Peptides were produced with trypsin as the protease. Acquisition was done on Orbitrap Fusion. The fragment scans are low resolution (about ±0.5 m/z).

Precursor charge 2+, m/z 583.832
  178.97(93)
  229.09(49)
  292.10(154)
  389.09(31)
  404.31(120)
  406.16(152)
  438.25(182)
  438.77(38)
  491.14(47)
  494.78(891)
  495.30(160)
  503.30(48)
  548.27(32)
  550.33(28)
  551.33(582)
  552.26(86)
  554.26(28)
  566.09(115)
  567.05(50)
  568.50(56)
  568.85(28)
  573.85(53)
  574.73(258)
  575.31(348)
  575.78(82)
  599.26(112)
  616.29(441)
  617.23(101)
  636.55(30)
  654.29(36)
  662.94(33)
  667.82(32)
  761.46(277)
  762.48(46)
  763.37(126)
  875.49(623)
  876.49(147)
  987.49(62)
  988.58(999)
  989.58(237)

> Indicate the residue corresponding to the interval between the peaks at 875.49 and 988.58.
The separation is 113.09, consistent with leucine or isoleucine (L/I) at residue mass 113.08.

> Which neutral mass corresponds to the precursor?
That works out to 1165.649 Da: (m/z − 1.00728) × 2.

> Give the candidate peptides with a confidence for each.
{"[+304.2071]-VFPLNLC[+57.0215]": "confident, 98%"}

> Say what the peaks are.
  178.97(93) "y1"
  229.09(49) "none"
  292.10(154) "y2"
  389.09(31) "y3-NH3"
  404.31(120) "b1"
  406.16(152) "y3"
  438.25(182) "none"
  438.77(38) "none"
  491.14(47) "none"
  494.78(891) "none"
  495.30(160) "none"
  503.30(48) "none"
  548.27(32) "none"
  550.33(28) "none"
  551.33(582) "b2"
  552.26(86) "b2+i"
  554.26(28) "none"
  566.09(115) "none"
  567.05(50) "none"
  568.50(56) "none"
  568.85(28) "none"
  573.85(53) "none"
  574.73(258) "p-H2O²⁺"
  575.31(348) "none"
  575.78(82) "none"
  599.26(112) "y5-NH3"
  616.29(441) "y5"
  617.23(101) "y5+i"
  636.55(30) "none"
  654.29(36) "none"
  662.94(33) "none"
  667.82(32) "none"
  761.46(277) "b4"
  762.48(46) "b4+i"
  763.37(126) "y6"
  875.49(623) "b5"
  876.49(147) "b5+i"
  987.49(62) "none"
  988.58(999) "b6"
  989.58(237) "b6+i"

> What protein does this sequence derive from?
Ig-like domain-containing protein (H9H2V9), residues 19 to 25; number of other genes with the same peptide: 1.

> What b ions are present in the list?
b1, b2, b4, b5 and b6.